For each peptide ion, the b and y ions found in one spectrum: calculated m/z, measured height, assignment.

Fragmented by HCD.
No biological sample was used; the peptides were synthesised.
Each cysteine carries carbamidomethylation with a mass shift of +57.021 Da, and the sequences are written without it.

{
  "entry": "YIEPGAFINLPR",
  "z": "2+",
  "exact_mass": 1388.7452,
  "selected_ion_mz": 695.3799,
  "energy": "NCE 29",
  "peakList": [[175.119, 2.0, "y1"], [272.172, 22.0, "y2"], [277.155, 77.0, "b2"], [380.229, 2.0, "y6 2+"], [385.256, 7.0, "y3"], [406.197, 22.0, "b3"], [492.785, 89.0, "y9 2+"], [499.299, 25.0, "y4"], [557.306, 4.0, "y10 2+"], [612.383, 23.0, "y5"], [631.309, 2.0, "b6"], [759.451, 20.0, "y6"], [830.488, 6.0, "y7"], [887.510, 14.0, "y8"], [984.562, 100.0, "y9"], [1113.605, 21.0, "y10"]]
}

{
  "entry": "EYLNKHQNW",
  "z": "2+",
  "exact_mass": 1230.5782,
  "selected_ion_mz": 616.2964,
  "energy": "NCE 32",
  "peakList": [[205.097, 38.0, "y1"], [293.113, 100.0, "b2"], [319.140, 40.0, "y2"], [356.680, 1.0, "y5 2+"], [406.197, 9.0, "b3"], [413.701, 16.0, "y6 2+"], [447.199, 14.0, "y3"], [457.230, 16.0, "b7 2+"], [470.243, 51.0, "y7 2+"], [514.251, 52.0, "b8 2+"], [520.240, 8.0, "b4"], [551.775, 32.0, "y8 2+"], [584.258, 68.0, "y4"], [648.335, 4.0, "b5"], [712.353, 37.0, "y5"], [785.394, 8.0, "b6"], [826.395, 71.0, "y6"], [913.453, 18.0, "b7"], [939.480, 64.0, "y7"], [1027.496, 9.0, "b8"], [1102.543, 3.0, "y8"]]
}

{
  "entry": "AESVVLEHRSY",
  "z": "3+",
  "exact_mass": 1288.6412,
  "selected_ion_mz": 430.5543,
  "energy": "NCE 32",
  "peakList": [[182.081, 16.0, "y1"], [201.087, 36.0, "b2"], [269.113, 2.0, "y2"], [281.640, 6.0, "y4 2+"], [288.119, 3.0, "b3"], [346.162, 4.0, "y5 2+"], [402.704, 27.0, "y6 2+"], [425.214, 13.0, "y3"], [452.238, 38.0, "y7 2+"], [501.772, 7.0, "y8 2+"], [545.288, 15.0, "y9 2+"], [554.791, 3.0, "b10 2+"], [562.273, 75.0, "y4"], [609.809, 3.0, "y10 2+"], [691.316, 78.0, "y5"], [804.400, 100.0, "y6"], [903.468, 68.0, "y7"], [1002.537, 2.0, "y8"]]
}

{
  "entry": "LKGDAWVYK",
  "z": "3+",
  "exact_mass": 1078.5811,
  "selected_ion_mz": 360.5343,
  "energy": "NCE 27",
  "peakList": [[147.113, 77.0, "y1"], [205.126, 6.0, "y3 2+"], [207.621, 3.0, "b4 2+"], [242.186, 8.0, "b2"], [243.140, 4.0, "b5 2+"], [310.176, 100.0, "y2"], [336.179, 4.0, "b6 2+"], [409.245, 71.0, "y3"], [414.235, 12.0, "b4"], [483.756, 7.0, "y8 2+"], [485.272, 23.0, "b5"], [595.324, 12.0, "y4"], [671.351, 18.0, "b6"], [838.409, 4.0, "y7"]]
}

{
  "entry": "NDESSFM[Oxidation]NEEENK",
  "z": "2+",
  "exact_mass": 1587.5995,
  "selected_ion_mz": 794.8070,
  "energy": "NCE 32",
  "peakList": [[147.113, 12.0, "y1"], [230.077, 100.0, "b2"], [261.156, 35.0, "y2"], [359.120, 50.0, "b3"], [390.198, 15.0, "y3"], [446.152, 7.0, "b4"], [519.241, 27.0, "y4"], [648.284, 21.0, "y5"], [762.326, 39.0, "y6"], [909.362, 46.0, "y7"], [1056.430, 32.0, "y8"], [1143.462, 31.0, "y9"], [1230.494, 50.0, "y10"], [1359.537, 14.0, "y11"]]
}

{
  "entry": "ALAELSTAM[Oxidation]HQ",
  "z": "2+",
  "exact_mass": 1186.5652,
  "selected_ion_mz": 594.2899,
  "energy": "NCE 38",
  "peakList": [[147.076, 7.0, "y1"], [185.128, 100.0, "b2"], [256.166, 35.0, "b3"], [284.135, 67.0, "y2"], [385.208, 12.0, "b4"], [431.171, 20.0, "y3"], [502.208, 14.0, "y4"], [603.255, 15.0, "y5"], [690.288, 31.0, "y6"], [803.372, 18.0, "y7"], [932.414, 5.0, "y8"], [1003.451, 12.0, "y9"]]
}